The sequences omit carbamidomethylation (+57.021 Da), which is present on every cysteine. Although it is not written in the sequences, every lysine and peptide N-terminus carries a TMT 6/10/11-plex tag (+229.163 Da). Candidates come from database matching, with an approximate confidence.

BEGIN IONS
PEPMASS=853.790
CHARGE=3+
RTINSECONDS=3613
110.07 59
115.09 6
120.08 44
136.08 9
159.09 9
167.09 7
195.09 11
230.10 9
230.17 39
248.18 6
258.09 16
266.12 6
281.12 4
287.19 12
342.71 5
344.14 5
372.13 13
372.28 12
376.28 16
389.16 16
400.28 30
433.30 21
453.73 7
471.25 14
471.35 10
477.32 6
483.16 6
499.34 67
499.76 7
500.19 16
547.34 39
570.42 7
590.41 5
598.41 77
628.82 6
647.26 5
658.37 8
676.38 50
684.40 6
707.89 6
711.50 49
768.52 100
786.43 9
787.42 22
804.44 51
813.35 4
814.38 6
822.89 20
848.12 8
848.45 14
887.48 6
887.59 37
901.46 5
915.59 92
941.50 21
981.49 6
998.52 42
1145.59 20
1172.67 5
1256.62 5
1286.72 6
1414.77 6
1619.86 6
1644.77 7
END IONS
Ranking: {"GLVVLGFPCNQFGHQENGK": 0.99}
Mods: only the fixed ones | Formula: C109[13C]8H181N29[15N]2O31S | Explained intensity: 90% | Bonds covered: 17 of 18 | Measured neutral mass: 2558.348 Da
Peak annotations:
y1+ +K 376.28
y2+ +G 433.30
y3+ +N 547.34
y4+ +E 676.38
y5+ +Q 804.44
y6+ +H 941.50
y6++ 471.25
y7+ +G 998.52
y7++ 499.76
y8+ +F 1145.59
y12+ 1644.77
y12++ 822.89
b1+ +G 287.19
b2+ +L 400.28
b3+ +V 499.34
b4+ +V 598.41
b5+ +L 711.50
b6+ +G 768.52
b7+ +F 915.59
b9+ +PC 1172.67
b10+ +N 1286.72
b11+ +Q 1414.77
y4-H2O+ 658.37
y5-H2O+ 786.43
y5-NH3+ 787.42
y9-NH3+ 1256.62
y9-NH3++ 628.82
y12-NH3++ 814.38
a2+ 372.28
a3+ 471.35
a4+ 570.42
a7+ 887.59
parent-NH3+++ 848.12
internal-GH-CO 167.09
internal-GH 195.09
internal-PC-CO 230.10
internal-PC 258.09
internal-HQ 266.12
internal-PCN 372.13
internal-PCNQ 500.19
internal-PCNQF 647.26
imm. H 110.07
imm. F 120.08
intact tag 230.17
parent-NH3+++ M+1 848.45

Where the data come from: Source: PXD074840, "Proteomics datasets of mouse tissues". organism=Mus musculus. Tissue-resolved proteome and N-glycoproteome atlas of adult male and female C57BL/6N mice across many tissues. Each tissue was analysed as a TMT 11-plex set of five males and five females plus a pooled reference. Sample details: strain: C57BL/6N; sex: male and female mixed in TMT set. The protease here was trypsin. Fragmentation: HCD; instrument: Orbitrap Exploris 240.